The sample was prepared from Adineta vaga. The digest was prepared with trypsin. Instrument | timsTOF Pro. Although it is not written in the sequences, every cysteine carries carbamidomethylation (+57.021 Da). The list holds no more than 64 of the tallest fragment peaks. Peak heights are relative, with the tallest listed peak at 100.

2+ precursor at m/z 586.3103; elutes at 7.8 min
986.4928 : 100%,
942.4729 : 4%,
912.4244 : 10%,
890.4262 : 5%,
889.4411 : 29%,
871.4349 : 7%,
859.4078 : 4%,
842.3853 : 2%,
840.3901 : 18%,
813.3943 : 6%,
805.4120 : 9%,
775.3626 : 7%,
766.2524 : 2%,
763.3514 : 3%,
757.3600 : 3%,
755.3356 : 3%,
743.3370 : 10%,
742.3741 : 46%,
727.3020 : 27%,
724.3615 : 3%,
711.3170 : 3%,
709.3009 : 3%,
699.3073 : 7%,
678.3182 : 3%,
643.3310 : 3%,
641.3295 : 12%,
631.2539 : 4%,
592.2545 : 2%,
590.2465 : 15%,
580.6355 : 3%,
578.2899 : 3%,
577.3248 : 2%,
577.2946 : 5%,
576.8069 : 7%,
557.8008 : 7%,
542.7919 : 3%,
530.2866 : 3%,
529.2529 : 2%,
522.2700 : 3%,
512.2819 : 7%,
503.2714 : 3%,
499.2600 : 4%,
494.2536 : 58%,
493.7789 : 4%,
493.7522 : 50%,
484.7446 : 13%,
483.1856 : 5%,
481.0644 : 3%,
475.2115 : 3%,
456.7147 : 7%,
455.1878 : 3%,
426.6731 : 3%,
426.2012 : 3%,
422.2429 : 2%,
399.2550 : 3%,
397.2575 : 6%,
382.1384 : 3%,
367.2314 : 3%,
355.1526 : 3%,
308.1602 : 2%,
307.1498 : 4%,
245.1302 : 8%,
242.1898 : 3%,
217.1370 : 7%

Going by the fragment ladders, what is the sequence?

For the precursor at m/z 586.3103 in charge state 2+, the neutral mass is 1170.606 Da.

y series | from C-terminus | start H2O + H+ (19.018):
y? 397.2575: +378.2397 = an unread stretch
y? 512.2819: +115.0244 = D
y? 641.3295: +129.0476 = E
y? 742.3741: +101.0446 = T
y? 889.4411: +147.0670 = F
y? 986.4928: +97.0517 = P
Remaining mass between the last y ion and MH+: 185.12 = a gap, perhaps G + K

Reading from the N-terminal end, the b series starts at a proton (1.007):
b? 775.3626: +774.3553 = an unread stretch
b? 912.4244: +137.0618 = H
Delta (MH+ - H2O - last b): 241.18 = a gap, perhaps K + L/I

So far the sequence reads {185.12}PFTEDH{241.18}, with masses in place of the unread parts.

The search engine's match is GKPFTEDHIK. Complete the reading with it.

The gap of 185.12 is GK, calculated 185.116.
The gap of 241.18 is IK, calculated 241.179.
Total: 1170.603 Da calculated, 1170.606 Da from the precursor.

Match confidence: 0.99
Labelled peaks:
mz,ion
986.4928,y8
494.2536,y8++ isotope
493.7522,y8++
742.3741,y6
889.4411,y7
727.3020,int PFTEDH
590.2465,int PFTED
484.7446,y8-H2O++
641.3295,y5
912.4244,b8
245.1302,int PF
557.8008,y9++
456.7147,b8++
512.2819,y4
775.3626,b7
871.4349,y7-H2O
397.2575,y3
483.1856,int TEDH
382.1384,int EDH
724.3615,y6-H2O
757.3600,b7-H2O